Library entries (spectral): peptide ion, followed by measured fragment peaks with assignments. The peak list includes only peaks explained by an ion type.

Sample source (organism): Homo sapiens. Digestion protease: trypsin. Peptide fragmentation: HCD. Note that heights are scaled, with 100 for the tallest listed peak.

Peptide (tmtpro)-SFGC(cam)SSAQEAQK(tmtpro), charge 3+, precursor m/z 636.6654
(120.081) 16 "immonium F"
(159.076) 11 "int(SA)"
(200.103) 21 "int(AQ)"
(240.098) 7 "int(QE-H2O)"
(258.109) 19 "int(QE)"
(281.681) 9 "y2-NH3 2+"
(305.215) 22 "cleaved tag"
(329.146) 9 "int(AQE)"
(392.247) 29 "b1"
(451.321) 100 "y1"
(539.316) 37 "b2"
(561.364) 10 "y2-H2O"
(562.352) 34 "y2-NH3"
(579.380) 54 "y2"
(596.337) 60 "b3"
(650.416) 61 "y3"
(728.373) 14 "a4"
(756.367) 44 "b4"
(761.451) 7 "y4-H2O"
(779.460) 26 "y4"
(815.405) 10 "a5"
(825.388) 12 "b5-H2O"
(843.397) 26 "b5"
(890.495) 8 "y5-NH3"
(902.439) 12 "a6"
(912.422) 30 "b6-H2O"
(930.431) 35 "b6"
(983.460) 9 "b7-H2O"
(1001.466) 24 "b7"
Conf.: confident

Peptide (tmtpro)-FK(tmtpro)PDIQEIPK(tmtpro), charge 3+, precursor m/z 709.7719
(213.087) 4 "int(PD)"
(274.691) 3 "y2 2+"
(305.214) 15 "cleaved tag"
(387.238) 6 "y4-NH3 2+"
(424.288) 5 "a1"
(442.798) 10 "b2 2+"
(451.321) 17 "y1"
(452.284) 11 "b1"
(548.373) 100 "y2"
(548.836) 46 "b4 2+"
(583.271) 6 "int(PDIQE)"
(605.381) 7 "b5 2+"
(661.459) 5 "y3"
(669.408) 22 "b6 2+"
(733.929) 40 "b7 2+"
(790.472) 13 "b8 2+"
(884.589) 9 "b2"
(918.556) 5 "y5"
(1031.636) 4 "y6"
(1096.666) 5 "b4"
(1243.719) 6 "y8"
(1466.849) 7 "b7"
(1579.941) 3 "b8"
Conf.: confident

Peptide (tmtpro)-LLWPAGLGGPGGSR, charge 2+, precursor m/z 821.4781
(158.092) 6 "y1-NH3"
(159.091) 11 "immonium W"
(175.119) 30 "y1"
(226.119) 6 "int(PAG)"
(305.215) 32 "cleaved tag"
(390.305) 26 "a1"
(418.300) 66 "b1"
(456.220) 8 "y5-NH3"
(473.246) 7 "y5"
(503.389) 5 "a2"
(513.241) 7 "y6-NH3"
(530.266) 7 "y6"
(531.383) 56 "b2"
(570.261) 7 "y7-NH3"
(587.289) 11 "y7"
(689.475) 12 "a3"
(717.463) 22 "b3"
(757.391) 10 "y9"
(828.429) 8 "y10"
(908.456) 23 "y11-NH3"
(925.483) 100 "y11"
(1094.537) 9 "y12-NH3"
(1111.563) 38 "y12"
(1224.645) 40 "y13"
Conf.: confident

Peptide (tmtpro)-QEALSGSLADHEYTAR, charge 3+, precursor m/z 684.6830
(110.071) 33 "immonium H"
(145.061) 5 "int(SG)"
(158.092) 5 "y1-NH3"
(173.128) 7 "int(LS-CO)"
(175.119) 23 "y1"
(201.123) 5 "int(LS)"
(214.082) 6 "int(SGS-H2O)"
(225.098) 4 "int(DH-CO)"
(229.130) 4 "y2-NH3"
(232.092) 6 "int(SGS)"
(246.156) 5 "y2"
(253.093) 7 "int(DH)"
(267.109) 6 "int(HE)"
(305.215) 5 "cleaved tag"
(324.130) 4 "int(ADH)"
(330.177) 4 "y3-NH3"
(347.204) 8 "y3"
(382.136) 5 "int(DHE)"
(388.687) 19 "y6 2+"
(433.274) 25 "b1"
(446.201) 7 "y7 2+"
(453.172) 5 "int(ADHE)"
(481.720) 7 "y8 2+"
(510.266) 34 "y4"
(534.321) 5 "a2"
(538.261) 5 "y9 2+"
(562.316) 70 "b2"
(605.358) 10 "a3"
(610.286) 4 "y11 2+"
(621.295) 4 "y5-H2O"
(633.353) 100 "b3"
(639.308) 36 "y5"
(718.444) 6 "a4"
(746.437) 37 "b4"
(759.340) 5 "y6-NH3"
(776.367) 79 "y6"
(833.468) 10 "b5"
(874.371) 4 "y7-NH3"
(890.491) 12 "b6"
(891.394) 32 "y7"
(949.525) 9 "a7"
(959.510) 16 "b7-H2O"
(962.430) 47 "y8"
(977.521) 20 "b7"
(1075.514) 13 "y9"
(1162.542) 9 "y10"
(1219.566) 18 "y11"
(1276.669) 7 "b10"
(1288.590) 5 "y12-H2O"
(1306.599) 28 "y12"
(1419.689) 7 "y13"
(1490.713) 5 "y14"
(1619.770) 4 "y15"
Conf.: confident